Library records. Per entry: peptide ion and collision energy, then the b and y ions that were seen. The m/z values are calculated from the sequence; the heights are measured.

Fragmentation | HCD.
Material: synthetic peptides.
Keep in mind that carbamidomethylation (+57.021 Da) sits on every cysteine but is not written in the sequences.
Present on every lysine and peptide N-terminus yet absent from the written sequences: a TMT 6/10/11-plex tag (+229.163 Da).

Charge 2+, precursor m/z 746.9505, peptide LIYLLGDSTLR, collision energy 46
343.254	999 b1
175.119	719 y1
476.283	699 y4
619.402	679 b3
456.338	609 b2
732.486	380 b4
288.203	110 y2
1037.563	90 y9
845.570	70 b5
1017.618	70 b7
389.251	60 y3
648.331	60 y6
761.415	60 y7
874.499	60 y8
1150.647	50 y10
591.310	20 y5
902.591	20 b6
1104.650	10 b8
1318.782	10 b10

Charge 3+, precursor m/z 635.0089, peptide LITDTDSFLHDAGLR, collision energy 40
416.262	999 y4
343.254	829 b1
456.338	729 b2
531.289	719 y5
668.347	669 y6
672.413	649 b4
888.488	639 b6
334.677	470 y6²⁺
175.119	450 y1
975.520	380 b7
781.432	320 y7
557.386	210 b3
773.461	120 b5
1122.588	110 b8
1015.532	100 y9
345.224	90 y3
928.500	80 y8
1130.559	50 y10
1235.672	50 b9
391.219	40 y7²⁺
1346.634	30 y12
1447.681	30 y13
508.270	20 y9²⁺

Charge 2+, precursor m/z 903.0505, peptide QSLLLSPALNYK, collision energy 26
934.556	999 y6
871.545	899 b6
784.513	829 b5
1021.588	829 y7
671.429	659 b4
1134.672	430 y8
558.345	390 b3
358.229	330 b1
1247.756	260 y9
376.276	230 y1
1447.872	220 y11
653.382	190 y3
445.261	170 b2
539.339	170 y2
1152.719	100 b9
1360.840	90 y10
766.466	80 y4
1039.635	80 b8
1266.762	80 b10
1429.825	80 b11
837.503	40 y5
467.782	20 y6²⁺

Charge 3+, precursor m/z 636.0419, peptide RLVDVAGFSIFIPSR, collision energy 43
357.229	999 b4²⁺
619.356	360 y5
359.204	350 y3
470.793	200 b7²⁺
175.119	190 y1
587.843	190 b9²⁺
713.451	170 b4
819.472	170 y7
472.288	140 y4
544.327	110 b8²⁺
406.763	100 b5²⁺
442.282	100 b6²⁺
732.440	100 y6
940.578	100 b7
1023.562	70 y9
193.639	60 b1²⁺
299.716	40 b3²⁺
386.271	40 b1
812.519	40 b5
1094.599	40 y10
250.181	30 b2²⁺
262.151	30 y2
644.385	30 b10²⁺
966.541	30 y8
1174.678	30 b9
1193.668	30 y11
499.355	20 b2
598.424	20 b3
883.556	20 b6

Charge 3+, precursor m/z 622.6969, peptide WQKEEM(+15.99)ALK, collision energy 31
580.329	999 b5²⁺
515.808	681 b4²⁺
376.276	505 y1
560.397	353 y3
416.250	341 b1
489.360	270 y2
451.287	200 b3²⁺
725.921	200 y8²⁺
653.847	188 b6²⁺
544.308	153 b2
745.908	141 b8²⁺
689.365	129 b7²⁺
661.891	118 y7²⁺
707.432	118 y4
836.475	82 y5
965.518	35 y6
1030.609	24 b4
1159.651	24 b5

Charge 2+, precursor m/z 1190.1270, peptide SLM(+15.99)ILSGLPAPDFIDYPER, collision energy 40
564.278	999 y4
317.202	320 b1
430.286	290 b2
175.119	240 y1
939.457	230 y7
401.214	160 y3
577.322	150 b3
1319.627	120 y11
690.406	60 b4
803.490	50 b5
947.543	50 b7
679.305	40 y5
1151.537	40 y9
890.522	30 b6
1060.627	30 b8
1489.732	30 y13
1576.764	30 y14
304.162	20 y2
1689.848	20 y15
792.389	10 y6
1222.574	10 y10

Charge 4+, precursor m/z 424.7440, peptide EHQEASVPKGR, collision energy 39
359.213	999 b1
472.298	889 y7²⁺
496.272	889 b2
343.729	739 y4²⁺
536.819	529 y8²⁺
436.779	460 y6²⁺
312.669	350 b3²⁺
248.639	240 b2²⁺
175.119	230 y1
377.190	170 b4²⁺
393.263	150 y5²⁺
686.451	140 y4
600.849	110 y9²⁺
624.330	60 b3
412.709	50 b5²⁺
358.215	40 y8³⁺
295.203	30 y3²⁺
446.588	30 y10³⁺

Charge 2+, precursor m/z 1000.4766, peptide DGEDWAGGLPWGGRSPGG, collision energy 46
646.288	999 b4
230.114	509 y3
345.197	410 b1
531.261	250 b3
1017.448	190 b8
832.367	140 b5
402.219	130 b2
317.146	120 y4
960.426	110 b7
870.422	100 y9
903.405	80 b6
530.268	60 y6
587.290	60 y7
1097.549	50 y12
1354.665	50 y14
473.247	30 y5
1130.532	30 b9
133.061	20 y2
549.278	20 y12²⁺
773.369	20 y8
1040.527	20 y11
1168.586	20 y13

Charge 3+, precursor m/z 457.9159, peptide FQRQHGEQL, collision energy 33
556.794	999 b7²⁺
463.762	390 b5²⁺
620.823	370 b8²⁺
492.272	280 b6²⁺
132.102	140 y1
395.232	90 b4²⁺
331.203	60 b3²⁺
260.160	20 y2
505.297	10 b2
661.398	10 b3
789.457	10 b4